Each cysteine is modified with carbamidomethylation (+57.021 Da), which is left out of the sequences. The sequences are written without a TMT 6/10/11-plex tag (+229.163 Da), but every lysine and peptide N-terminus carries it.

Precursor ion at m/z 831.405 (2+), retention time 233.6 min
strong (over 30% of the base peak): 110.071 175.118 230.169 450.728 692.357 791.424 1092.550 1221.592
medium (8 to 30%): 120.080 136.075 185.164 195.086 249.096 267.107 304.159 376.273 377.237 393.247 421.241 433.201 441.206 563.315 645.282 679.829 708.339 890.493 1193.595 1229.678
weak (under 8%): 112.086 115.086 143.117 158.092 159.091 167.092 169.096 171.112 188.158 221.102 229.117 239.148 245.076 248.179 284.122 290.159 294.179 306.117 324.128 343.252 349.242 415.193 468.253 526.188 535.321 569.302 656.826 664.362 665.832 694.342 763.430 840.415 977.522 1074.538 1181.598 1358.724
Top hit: FWEVVSDEHGID
P(correct): 99%
Mods: only the fixed ones; Molecular formula: C73[13C]4H109N16[15N]O24; Monoisotopic mass: 1660.7936 Da; Cleavages seen: 10 of 11; Peptide ends: one end was not made by the enzyme; Order not shown by the fragments: I11-D12
Peak identities: imm H (110.071) | imm F (120.080) | GI-CO internal (143.117) | imm W (159.091) | HG-CO internal (167.092) | GI internal (171.112) | HG internal (195.086) | y2-H2O (229.117) | cleaved tag (230.169) | DE internal (245.076) | EH-H2O internal (249.096) | EH internal (267.107) | EHG-H2O internal (306.117) | EHG internal (324.128) | a1 (349.242) | b1 (377.237) | WEV internal (415.193) | y4 (441.206) | a2 (535.321) | b2 (563.315) | a3 (664.362) | b9^2+ (679.829) | b3 (692.357) | b10^2+ (708.339) | a4 (763.430) | b4 (791.424) | b5 (890.493) | b6 (977.522) | b7-H2O (1074.538) | b7 (1092.550) | a8 (1193.595) | b8 (1221.592)

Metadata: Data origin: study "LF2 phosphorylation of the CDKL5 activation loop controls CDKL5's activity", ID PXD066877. The sample under study is from Chlamydomonas reinhardtii. Experimental condition: method: TMT 6-plex, Q Exactive Plus. Enzyme used for proteolysis: trypsin. The fragmentation method was HCD.